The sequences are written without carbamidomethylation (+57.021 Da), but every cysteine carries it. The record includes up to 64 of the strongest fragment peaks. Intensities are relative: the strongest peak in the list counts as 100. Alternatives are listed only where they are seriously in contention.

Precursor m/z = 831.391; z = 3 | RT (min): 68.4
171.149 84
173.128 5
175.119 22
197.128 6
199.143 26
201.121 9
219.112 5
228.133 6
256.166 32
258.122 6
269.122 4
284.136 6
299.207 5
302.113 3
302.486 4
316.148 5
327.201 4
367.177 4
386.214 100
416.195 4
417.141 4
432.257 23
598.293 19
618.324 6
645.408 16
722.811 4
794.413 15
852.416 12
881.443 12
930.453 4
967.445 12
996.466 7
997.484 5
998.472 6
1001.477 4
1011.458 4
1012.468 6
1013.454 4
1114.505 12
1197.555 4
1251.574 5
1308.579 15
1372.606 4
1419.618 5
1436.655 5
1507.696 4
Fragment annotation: 175.119 y1, 432.257 y3, 618.324 y5, 852.416 y7, 967.445 y8, 1114.505 y9, 1251.574 y10, 1308.579 y11, 1436.655 y12, 1507.696 y13, 199.143 b2, 256.166 b3, 327.201 b4, 1419.618 y12-NH3, 171.149 a2, 299.207 a4, 228.133 int VGA, 258.122 int AW, 302.113 int WD, 417.141 int WDD
Sequences that fit:
  VVGAWDDLEAQGHFDFSADKER, 0.99
Chemical formula: C110H158N30O37 | Matched intensity: 52% | Backbone bonds with an ion: 13 of 21 | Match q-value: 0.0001 | Stretches of unproven order: W5-E9, F16-S17, A18-D19, K20-E21
Likely also present: ASLDATCKYPWTVDSPVPDPGGR/3 at m/z 830.40, with 386.214 y4, 598.293 y6, 794.413 y8, 881.443 y9

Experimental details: Source organism: Microbacterium sp. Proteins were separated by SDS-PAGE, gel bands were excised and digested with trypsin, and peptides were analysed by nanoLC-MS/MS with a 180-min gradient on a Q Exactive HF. Protease used: trypsin. For these measurements the instrument was Q Exactive HF.